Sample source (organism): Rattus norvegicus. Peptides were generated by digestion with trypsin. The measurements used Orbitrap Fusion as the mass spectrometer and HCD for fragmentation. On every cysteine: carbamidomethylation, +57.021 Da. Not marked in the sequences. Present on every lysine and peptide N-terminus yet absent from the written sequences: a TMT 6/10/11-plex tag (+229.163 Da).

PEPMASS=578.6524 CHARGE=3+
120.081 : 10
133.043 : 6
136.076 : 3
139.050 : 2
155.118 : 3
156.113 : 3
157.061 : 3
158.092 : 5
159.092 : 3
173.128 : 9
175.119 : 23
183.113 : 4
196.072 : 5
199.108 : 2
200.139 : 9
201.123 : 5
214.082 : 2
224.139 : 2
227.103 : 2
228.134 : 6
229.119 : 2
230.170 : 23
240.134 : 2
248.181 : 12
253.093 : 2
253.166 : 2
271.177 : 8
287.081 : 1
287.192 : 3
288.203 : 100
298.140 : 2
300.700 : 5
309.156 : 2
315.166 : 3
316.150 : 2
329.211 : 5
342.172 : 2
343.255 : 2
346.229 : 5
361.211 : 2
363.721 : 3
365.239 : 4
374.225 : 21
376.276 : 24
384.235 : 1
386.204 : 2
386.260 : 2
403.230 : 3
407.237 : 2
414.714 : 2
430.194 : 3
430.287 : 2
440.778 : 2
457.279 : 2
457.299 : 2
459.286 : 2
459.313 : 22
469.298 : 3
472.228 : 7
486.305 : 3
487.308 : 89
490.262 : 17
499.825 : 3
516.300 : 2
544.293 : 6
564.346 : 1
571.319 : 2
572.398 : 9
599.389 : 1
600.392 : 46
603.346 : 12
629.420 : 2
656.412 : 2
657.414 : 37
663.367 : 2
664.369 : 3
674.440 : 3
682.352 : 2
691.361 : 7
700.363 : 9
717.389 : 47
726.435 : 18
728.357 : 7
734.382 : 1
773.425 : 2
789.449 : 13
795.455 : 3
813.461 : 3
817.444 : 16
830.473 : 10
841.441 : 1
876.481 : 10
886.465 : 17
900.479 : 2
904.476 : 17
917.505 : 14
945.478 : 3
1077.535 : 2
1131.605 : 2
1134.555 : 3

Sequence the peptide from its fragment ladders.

The neutral mass of the precursor (m/z 578.6524, 3+) is 1732.935 Da.

From the C-terminus, the y series, with water plus one proton (19.018) as its origin:
y1 175.119: +156.101 = R
y2 288.203: +113.084 = L/I
y3 403.230: +115.027 = D
y4 490.262: +87.032 = S
y5 603.346: +113.084 = L/I
y6 717.389: +114.043 = N
y7 830.473: +113.084 = L/I
y8 917.505: +87.032 = S
y9 1077.535: +160.030 = C(+57.02)
y10 1134.555: +57.020 = G
Final y -> MH+: 599.39 = an unassigned stretch

Stepping through the b ions from the N-terminus, beginning from a proton (1.007):
b1 287.192: +286.185 = G with the terminal +229.16
b2 374.225: +87.033 = S
b3 487.308: +113.083 = L/I
b4 600.392: +113.084 = L/I
b5 657.414: +57.022 = G
b6 817.444: +160.030 = C(+57.02)
b7 904.476: +87.032 = S
b9 1131.605: +227.129 = a mass that would fit A + R, or L/I + N, or Q + V

Matched to GSLLGCSINISDIR, 1732.934 Da calc. The masses do not tell L from I, so that choice is not read from the ladders.

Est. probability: 0.99
Peak assignments:
133.043: immonium C(cam)
158.092: y1-NH3
173.128: internal SL-CO
175.119: y1
183.113: internal SL-H2O
200.139: internal IN-CO
201.123: internal SL
228.134: internal IN
229.119: internal DI
230.170: cleaved tag
271.177: y2-NH3
287.192: b1
288.203: y2
298.140: internal ISD-H2O
315.166: internal SIN
316.150: internal ISD
346.229: a2
374.225: b2
386.204: y3-NH3
403.230: y3
430.194: internal NISD
459.313: a3
469.298: b3-H2O
487.308: b3
490.262: y4
572.398: a4
600.392: b4
603.346: y5
629.420: a5
657.414: b5
700.363: y6-NH3
717.389: y6
789.449: a6
817.444: b6
830.473: y7
876.481: a7
886.465: b7-H2O
900.479: y8-NH3
904.476: b7
917.505: y8
1077.535: y9
1131.605: b9
1134.555: y10